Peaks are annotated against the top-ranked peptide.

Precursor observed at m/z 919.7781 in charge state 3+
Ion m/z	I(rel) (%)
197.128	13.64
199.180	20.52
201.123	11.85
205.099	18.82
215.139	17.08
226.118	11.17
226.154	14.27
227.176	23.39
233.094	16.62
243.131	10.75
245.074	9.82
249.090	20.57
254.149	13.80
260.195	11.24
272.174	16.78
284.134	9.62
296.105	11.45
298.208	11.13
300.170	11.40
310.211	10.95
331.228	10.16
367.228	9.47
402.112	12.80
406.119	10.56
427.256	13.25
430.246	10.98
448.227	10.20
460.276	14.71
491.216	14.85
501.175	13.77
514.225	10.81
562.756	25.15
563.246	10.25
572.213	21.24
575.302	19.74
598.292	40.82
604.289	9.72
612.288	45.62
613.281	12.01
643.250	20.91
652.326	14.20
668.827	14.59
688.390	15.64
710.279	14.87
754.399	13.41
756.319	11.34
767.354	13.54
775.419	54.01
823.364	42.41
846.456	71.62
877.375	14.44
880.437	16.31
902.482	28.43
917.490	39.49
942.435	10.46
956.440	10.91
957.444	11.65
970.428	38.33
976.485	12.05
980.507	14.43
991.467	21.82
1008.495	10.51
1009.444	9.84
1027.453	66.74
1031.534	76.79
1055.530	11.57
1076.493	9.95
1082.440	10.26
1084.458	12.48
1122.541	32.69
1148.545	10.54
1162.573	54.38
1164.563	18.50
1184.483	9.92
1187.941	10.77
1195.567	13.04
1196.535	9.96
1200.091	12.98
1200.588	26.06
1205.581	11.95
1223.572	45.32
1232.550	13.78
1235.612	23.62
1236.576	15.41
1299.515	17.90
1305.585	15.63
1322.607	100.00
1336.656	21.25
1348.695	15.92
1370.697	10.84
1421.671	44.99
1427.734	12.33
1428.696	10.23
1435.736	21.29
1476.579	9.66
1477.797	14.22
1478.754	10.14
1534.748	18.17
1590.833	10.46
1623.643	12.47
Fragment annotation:
197.13  internal PV
201.12  internal SL
215.14  internal EI-CO
243.13  internal EI
245.07  internal DE
254.15  internal GPV
260.20  y2+
296.11  a2+
310.21  internal PVL
331.23  y3+
406.12  internal C[+57.0215]MN
460.28  y4+
514.23  b8++
562.76  b9++
575.30  y5+
612.29  b10++
668.83  b11++
688.39  y6+
710.28  b5+
775.42  y7+
823.36  b6+
846.46  y8+
917.49  y9+
942.44  a7+
956.44  b16++
970.43  b7+
1009.44  b8-H2O+
1027.45  b8+
1031.53  y10+
1162.57  y11+
1223.57  b10+
1305.59  y12-NH3+
1322.61  y12+
1336.66  b11+
1421.67  y13+
1435.74  b12+
1534.75  y14+
Best candidate: C[+57.0215]YKEEIFGPVLVC[+57.0215]MNAASLDEAIK 0.99
Chemical formula: C121H193N29O38S3
Calculated monoisotopic mass: 2756.3223 Da
Precursor error: -3.6 ppm
Neutral mass: 2756.312 Da
Probably mixed in: TM[+15.9949]LELLNQLDGFEATK, charge 2, m/z 919.96; its peaks: b2+ 249.09, b4+ 491.22, y6+ 652.33, y7+ 767.35, y8+ 880.44, y9+ 1008.50, y10+ 1122.54, y14+ 1590.83

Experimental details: Organism: Nasonia vitripennis. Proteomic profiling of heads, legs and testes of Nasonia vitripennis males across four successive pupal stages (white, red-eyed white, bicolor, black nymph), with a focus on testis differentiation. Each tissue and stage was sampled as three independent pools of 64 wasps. Digestion of the proteins employed trypsin. The instrument in this experiment was Q Exactive HF.